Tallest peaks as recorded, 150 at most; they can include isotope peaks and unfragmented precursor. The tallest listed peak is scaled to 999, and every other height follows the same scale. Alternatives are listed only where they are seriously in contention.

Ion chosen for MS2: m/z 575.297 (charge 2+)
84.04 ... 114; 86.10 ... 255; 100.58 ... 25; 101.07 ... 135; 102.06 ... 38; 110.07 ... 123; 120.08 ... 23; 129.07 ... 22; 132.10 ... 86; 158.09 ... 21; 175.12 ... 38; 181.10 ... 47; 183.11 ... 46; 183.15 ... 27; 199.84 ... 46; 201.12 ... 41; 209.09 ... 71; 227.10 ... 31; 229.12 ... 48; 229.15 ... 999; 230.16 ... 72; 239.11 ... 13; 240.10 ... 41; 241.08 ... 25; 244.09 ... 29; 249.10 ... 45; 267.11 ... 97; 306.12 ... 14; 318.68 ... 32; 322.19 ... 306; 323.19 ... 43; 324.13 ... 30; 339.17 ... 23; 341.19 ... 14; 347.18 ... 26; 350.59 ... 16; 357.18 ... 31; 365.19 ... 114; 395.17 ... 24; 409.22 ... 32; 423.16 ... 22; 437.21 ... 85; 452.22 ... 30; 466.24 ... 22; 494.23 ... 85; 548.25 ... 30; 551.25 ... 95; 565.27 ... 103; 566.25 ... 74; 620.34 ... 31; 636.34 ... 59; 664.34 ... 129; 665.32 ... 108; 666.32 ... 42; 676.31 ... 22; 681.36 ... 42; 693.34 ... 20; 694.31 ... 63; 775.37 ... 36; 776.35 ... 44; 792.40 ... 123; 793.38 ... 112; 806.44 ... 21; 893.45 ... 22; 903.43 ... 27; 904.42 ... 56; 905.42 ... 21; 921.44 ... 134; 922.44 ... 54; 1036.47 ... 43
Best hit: VQHEGLQEPL (prob. 99%)
Modifications: none
Elemental formula: C50H80N14O17
Explained intensity: 65%
Backbone bonds with an ion: 7 of 9
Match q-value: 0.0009
Observed mass: 1148.579 Da
Cleavage: one end was not made by the enzyme
Order not shown by the fragments: V1-H3
Peak identities: immonium E-18 = 84.04, immonium L/I = 86.10, immonium Q = 101.07, immonium E = 102.06, immonium H = 110.07, y1 = 132.10, int EP-18 = 209.09, int EP = 227.10, y2 = 229.15, y2+i = 230.16, int HE-28 = 239.11, int HE-18 = 249.10, int HE = 267.11, int HEG-18 = 306.12, int HEG = 324.13, b3-18 = 347.18, b3 = 365.19, int QHE = 395.17, int HEGL = 437.21, b8-18^2 = 452.22, a4 = 466.24, b4 = 494.23, b5 = 551.25, a6 = 636.34, b6 = 664.34, b7-17 = 775.37, b7 = 792.40, a8 = 893.45, b8-18 = 903.43, b8-17 = 904.42, b8-17+i = 905.42, b8 = 921.44, b8+i = 922.44

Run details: Taxonomy: Bos taurus. Conditions of this sample: strain: TBL20 (BL20 infected with Theileria annulata Hissar); material: extracellular vesicles from culture supernatant; treatment: Theileria annulata infection; time: 12 hours conditioning; medium: RPMI with 20% EV-depleted fetal calf serum; extract: ultracentrifugation EV pellet, tryptic digest. Protein cleavage by trypsin. Mass spectrometer used: Q Exactive.